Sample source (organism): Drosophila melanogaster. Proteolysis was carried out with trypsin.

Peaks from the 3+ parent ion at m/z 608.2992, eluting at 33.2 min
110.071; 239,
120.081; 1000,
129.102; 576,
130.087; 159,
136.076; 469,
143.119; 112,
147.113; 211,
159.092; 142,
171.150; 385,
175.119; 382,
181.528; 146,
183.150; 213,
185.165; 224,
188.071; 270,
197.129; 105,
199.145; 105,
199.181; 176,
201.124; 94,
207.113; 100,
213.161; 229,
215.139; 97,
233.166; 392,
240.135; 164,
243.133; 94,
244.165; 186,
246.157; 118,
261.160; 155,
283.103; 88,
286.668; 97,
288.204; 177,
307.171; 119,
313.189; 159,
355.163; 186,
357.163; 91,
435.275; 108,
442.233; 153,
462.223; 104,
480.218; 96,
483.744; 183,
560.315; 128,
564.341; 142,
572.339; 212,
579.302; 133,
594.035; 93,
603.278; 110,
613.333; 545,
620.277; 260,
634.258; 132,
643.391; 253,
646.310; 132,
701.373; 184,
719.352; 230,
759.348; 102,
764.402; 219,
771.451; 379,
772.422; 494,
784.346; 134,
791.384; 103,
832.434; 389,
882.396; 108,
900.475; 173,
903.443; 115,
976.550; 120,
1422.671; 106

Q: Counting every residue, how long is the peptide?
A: 14 residues long.

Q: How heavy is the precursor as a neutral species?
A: A neutral mass of 1821.876 Da follows from (m/z − 1.00728) × 3.

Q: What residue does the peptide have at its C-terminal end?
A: R, that is, arginine.

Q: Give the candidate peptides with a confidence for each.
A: QKDEQFFQAEHFLR, very strong, 99%

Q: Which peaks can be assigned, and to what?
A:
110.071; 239 imm(H),
120.081; 1000 b2-H2O++,
129.102; 576 ?,
130.087; 159 ?,
136.076; 469 ?,
143.119; 112 ?,
147.113; 211 ?,
159.092; 142 ?,
171.150; 385 ?,
175.119; 382 y1+,
181.528; 146 ?,
183.150; 213 ?,
185.165; 224 ?,
188.071; 270 ?,
197.129; 105 ?,
199.145; 105 ?,
199.181; 176 ?,
201.124; 94 ?,
207.113; 100 ?,
213.161; 229 ?,
215.139; 97 ?,
233.166; 392 ?,
240.135; 164 b2-NH3+,
243.133; 94 ?,
244.165; 186 ?,
246.157; 118 ?,
261.160; 155 ?,
283.103; 88 ?,
286.668; 97 y4++,
288.204; 177 y2+,
307.171; 119 ?,
313.189; 159 ?,
355.163; 186 b3-NH3+,
357.163; 91 ?,
435.275; 108 y3+,
442.233; 153 y7-NH3++,
462.223; 104 b7++,
480.218; 96 ?,
483.744; 183 ?,
560.315; 128 ?,
564.341; 142 ?,
572.339; 212 y4+,
579.302; 133 ?,
594.035; 93 ?,
603.278; 110 ?,
613.333; 545 ?,
620.277; 260 ?,
634.258; 132 ?,
643.391; 253 ?,
646.310; 132 ?,
701.373; 184 y5+,
719.352; 230 ?,
759.348; 102 b12-H2O++,
764.402; 219 ?,
771.451; 379 ?,
772.422; 494 y6+,
784.346; 134 ?,
791.384; 103 ?,
832.434; 389 ?,
882.396; 108 ?,
900.475; 173 y7+,
903.443; 115 ?,
976.550; 120 ?,
1422.671; 106 ?

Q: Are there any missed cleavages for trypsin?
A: 1 altogether: after K2.